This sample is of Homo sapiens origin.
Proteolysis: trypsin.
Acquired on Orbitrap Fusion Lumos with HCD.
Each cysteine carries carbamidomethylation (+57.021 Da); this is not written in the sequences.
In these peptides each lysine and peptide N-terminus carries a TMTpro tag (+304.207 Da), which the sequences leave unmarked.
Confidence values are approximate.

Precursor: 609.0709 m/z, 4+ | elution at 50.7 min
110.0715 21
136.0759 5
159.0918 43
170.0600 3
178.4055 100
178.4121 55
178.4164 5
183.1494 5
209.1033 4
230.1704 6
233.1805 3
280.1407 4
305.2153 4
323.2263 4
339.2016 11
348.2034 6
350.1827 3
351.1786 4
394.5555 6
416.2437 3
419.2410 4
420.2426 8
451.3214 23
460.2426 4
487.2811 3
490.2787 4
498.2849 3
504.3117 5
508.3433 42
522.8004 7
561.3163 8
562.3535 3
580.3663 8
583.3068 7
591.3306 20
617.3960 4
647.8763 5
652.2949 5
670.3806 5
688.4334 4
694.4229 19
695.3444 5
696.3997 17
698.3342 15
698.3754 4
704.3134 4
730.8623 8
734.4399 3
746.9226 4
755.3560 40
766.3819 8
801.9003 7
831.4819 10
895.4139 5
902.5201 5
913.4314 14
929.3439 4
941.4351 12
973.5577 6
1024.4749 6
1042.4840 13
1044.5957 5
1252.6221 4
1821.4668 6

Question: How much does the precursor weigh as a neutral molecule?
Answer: 2432.254 Da; that is (m/z − 1.00728) times 4.

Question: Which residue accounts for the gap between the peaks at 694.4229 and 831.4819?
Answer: The two peaks differ by 137.0590; this matches histidine (H), residue mass 137.0589.

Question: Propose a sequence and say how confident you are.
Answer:
1. DYDGWTPLHAAAHWGK (confident)

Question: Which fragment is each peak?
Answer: {"y1": 451.3214, "y2": 508.3433, "y3": 694.4229, "y4": 831.4819, "y4^2+": 416.2437, "y5": 902.5201, "y6": 973.5577, "y6^2+": 487.2811, "y7": 1044.5957, "y7^2+": 522.8004, "y8^2+": 591.3306, "y8^3+": 394.5555, "y9^2+": 647.8763, "y10^2+": 696.3997, "y11^2+": 746.9226, "y11^3+": 498.2849, "b1": 420.2426, "b2": 583.3068, "b3": 698.3342, "b4": 755.3560, "b5": 941.4351, "b6": 1042.4840, "b8": 1252.6221, "b9^2+": 695.3444, "b10^2+": 730.8623, "b11^2+": 766.3819, "b12^2+": 801.9003, "y3-NH3^2+": 339.2016, "b6-H2O": 1024.4749, "int. HA": 209.1033, "int. HAA": 280.1407, "int. PLH": 348.2034, "int. HAAA": 351.1786, "int. PLHA": 419.2410, "int. PLHAA": 490.2787, "int. PLHAAA": 561.3163, "Imm-H": 110.0715, "Imm-Y": 136.0759, "Imm-W": 159.0918, "whole tag": 305.2153}

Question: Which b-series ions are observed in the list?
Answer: b1, b2, b3, b4, b5, b6, b8, b9, b10, b11 and b12.

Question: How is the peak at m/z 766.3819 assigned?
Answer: At m/z 766.3819: b11^2+, corresponding to the first 11 residues (DYDGWTPLHAA), charge 2+.